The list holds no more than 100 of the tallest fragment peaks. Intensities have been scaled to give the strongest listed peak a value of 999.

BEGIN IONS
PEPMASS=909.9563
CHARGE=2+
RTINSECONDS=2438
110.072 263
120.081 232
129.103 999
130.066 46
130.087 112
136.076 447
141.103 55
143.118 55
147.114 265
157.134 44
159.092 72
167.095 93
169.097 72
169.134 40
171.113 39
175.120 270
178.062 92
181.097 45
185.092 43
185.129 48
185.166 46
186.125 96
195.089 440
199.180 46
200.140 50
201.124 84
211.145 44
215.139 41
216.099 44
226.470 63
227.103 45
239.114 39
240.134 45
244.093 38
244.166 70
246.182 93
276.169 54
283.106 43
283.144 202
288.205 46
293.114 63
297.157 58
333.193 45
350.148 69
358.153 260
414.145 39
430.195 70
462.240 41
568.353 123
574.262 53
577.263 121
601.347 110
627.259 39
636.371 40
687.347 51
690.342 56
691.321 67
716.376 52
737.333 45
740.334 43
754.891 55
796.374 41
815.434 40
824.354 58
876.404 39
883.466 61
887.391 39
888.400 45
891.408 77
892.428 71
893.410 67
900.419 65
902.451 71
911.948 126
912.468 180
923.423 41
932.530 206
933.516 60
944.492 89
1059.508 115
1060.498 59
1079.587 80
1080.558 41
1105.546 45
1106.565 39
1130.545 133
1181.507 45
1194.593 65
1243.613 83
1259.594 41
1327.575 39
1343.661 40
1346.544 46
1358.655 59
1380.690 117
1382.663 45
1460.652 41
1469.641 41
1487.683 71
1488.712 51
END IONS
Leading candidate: YFKGEDFPAQNYIVK (prob. 99%)
Chemical formula: C87H123N19O24
Calculated monoisotopic mass: 1817.8988 Da
Share of listed intensity explained: 36%
Observed mass: 1817.898 Da
Ions assigned: immonium F = 120.081 | y1-H2O = 129.103 | y1-NH3 = 130.087 | immonium Y = 136.076 | y1 = 147.114 | y2 = 246.182 | a2 = 283.144 | PAQ internal = 297.157 | FKG internal = 333.193 | KGED internal = 430.195 | PAQNY internal = 574.262 | y5 = 636.371 | PAQNYI internal = 687.347 | b6 = 740.334 | y13++ = 754.891 | b7 = 887.391 | y8 = 932.530 | y9 = 1079.587 | y10 = 1194.593 | y12 = 1380.690 | b12 = 1460.652

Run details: Enzyme used for proteolysis: trypsin. MS2 fragmentation method: HCD.